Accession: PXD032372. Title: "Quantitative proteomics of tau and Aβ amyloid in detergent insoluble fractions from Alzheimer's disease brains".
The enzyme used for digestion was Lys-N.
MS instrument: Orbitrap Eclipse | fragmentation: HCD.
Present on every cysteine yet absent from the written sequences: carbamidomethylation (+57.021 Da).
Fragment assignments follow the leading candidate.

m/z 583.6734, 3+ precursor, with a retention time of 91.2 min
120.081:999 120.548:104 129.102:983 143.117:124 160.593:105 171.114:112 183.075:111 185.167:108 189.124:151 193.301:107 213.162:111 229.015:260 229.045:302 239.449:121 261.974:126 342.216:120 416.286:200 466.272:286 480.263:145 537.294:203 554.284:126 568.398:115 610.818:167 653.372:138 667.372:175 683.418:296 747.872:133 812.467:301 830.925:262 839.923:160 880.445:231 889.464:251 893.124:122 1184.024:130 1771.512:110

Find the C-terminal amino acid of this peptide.
G, that is, glycine.

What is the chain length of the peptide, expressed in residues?
15 amino acid residues.

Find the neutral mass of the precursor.
Computed: 1747.998 Da. Method: (m/z − 1.00728) × 3.

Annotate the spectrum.
- 189.124: y(2) +LG
- 416.286: y(4) +KV
- 568.398: b(5)
- 683.418: b(6) +D
- 342.216: b(6)²⁺
- 812.467: b(7) +E
- 480.263: b(8)²⁺ +F
- 537.294: b(9)²⁺ +N
- 610.818: b(10)²⁺ +F
- 667.372: b(11)²⁺ +I
- 171.114: y(2)-H2O
- 120.081: Imm-F

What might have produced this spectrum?
  KRLGLDEFNFIKVLG - very strong, 99%

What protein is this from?
Protein kinase C epsilon type (PRKCE, Q02156), residues 401 to 415.

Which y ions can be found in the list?
y2 and y4.

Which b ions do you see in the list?
b5, b6, b7, b8, b9, b10 and b11.

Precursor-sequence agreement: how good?
m/z (calc) = 583.6734; error = -0.1 ppm.